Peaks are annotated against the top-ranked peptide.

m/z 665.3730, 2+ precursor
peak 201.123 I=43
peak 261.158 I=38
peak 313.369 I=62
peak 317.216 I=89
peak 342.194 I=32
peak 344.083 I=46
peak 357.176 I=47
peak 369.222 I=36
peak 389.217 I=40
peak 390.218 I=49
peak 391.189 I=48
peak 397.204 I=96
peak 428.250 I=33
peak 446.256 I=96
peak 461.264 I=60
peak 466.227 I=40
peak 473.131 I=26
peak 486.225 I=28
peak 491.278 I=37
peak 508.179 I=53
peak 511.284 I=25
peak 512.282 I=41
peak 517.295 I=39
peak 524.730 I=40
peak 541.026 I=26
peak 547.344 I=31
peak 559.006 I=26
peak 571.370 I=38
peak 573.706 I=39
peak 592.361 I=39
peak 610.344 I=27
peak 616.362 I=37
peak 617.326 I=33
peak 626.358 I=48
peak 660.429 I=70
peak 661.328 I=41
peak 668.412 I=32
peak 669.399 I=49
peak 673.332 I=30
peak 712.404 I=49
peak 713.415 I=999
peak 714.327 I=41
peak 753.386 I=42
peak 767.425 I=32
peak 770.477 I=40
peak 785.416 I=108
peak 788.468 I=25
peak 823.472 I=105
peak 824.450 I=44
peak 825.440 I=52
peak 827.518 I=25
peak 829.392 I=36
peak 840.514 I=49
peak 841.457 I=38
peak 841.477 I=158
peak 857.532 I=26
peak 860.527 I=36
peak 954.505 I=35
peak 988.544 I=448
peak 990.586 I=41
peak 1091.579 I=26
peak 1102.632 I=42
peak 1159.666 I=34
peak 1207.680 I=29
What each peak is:
ion	m/z
a2	201.123
internal-LF	261.158
y2	317.216
internal-LFQ	389.217
internal-PVAE	397.204
y3-H2O	428.250
y3	446.256
y4	517.295
y5	616.362
b5	617.326
y6	713.415
y7-NH3	824.450
y7	841.477
y8	988.544
Putative peptide: DLLFQPVAELK[Carbamidomethyl] (prob. 0.45); alternatively DLLFQPVAE[Carbamidomethyl]LK (prob. 0.20); alternatively none of these (prob. 0.35)
Neutral mass: 1328.731 Da

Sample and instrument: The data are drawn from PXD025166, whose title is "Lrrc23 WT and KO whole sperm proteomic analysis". The sample was sourced from Mus musculus. Conditions of this sample: material: sperm; genotype: wild type; extract: urea lysate, trypsin digest. Enzymatic digestion was performed using trypsin. Spectra from timsTOF Pro.